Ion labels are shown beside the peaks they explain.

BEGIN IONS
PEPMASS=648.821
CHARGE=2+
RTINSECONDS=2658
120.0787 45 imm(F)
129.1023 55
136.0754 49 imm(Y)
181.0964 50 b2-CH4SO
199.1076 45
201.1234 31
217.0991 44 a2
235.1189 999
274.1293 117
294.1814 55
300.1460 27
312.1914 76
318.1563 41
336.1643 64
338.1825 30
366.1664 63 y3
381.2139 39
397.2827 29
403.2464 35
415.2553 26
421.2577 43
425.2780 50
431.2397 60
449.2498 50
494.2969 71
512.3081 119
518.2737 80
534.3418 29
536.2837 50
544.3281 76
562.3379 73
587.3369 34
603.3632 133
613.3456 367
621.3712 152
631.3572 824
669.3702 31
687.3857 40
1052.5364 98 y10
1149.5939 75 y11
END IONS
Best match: M(+15.99)PPGVSFKAPSY, probability 0.90
Modified residues: oxidation on M1; Bonds covered: 3 of 11; Source protein: General transcription factor II-I (GTF2I, P78347); Location: 909-920; Order not fixed by the main ion series: P3-A9, P10-Y12

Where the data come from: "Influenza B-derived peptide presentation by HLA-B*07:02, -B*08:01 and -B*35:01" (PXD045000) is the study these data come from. Source organism: Homo sapiens. Sample conditions: strain: C1R.B*35:01; material: B-lymphoblastoid cells; genotype: transfected with HLA-B*35:01; treatment: uninfected; extract: HLA class I peptides immunopurified with W6/32 antibody; fraction: pool 9. Take into account that no protease digestion was applied to these peptides. MS/MS acquired on Q Exactive.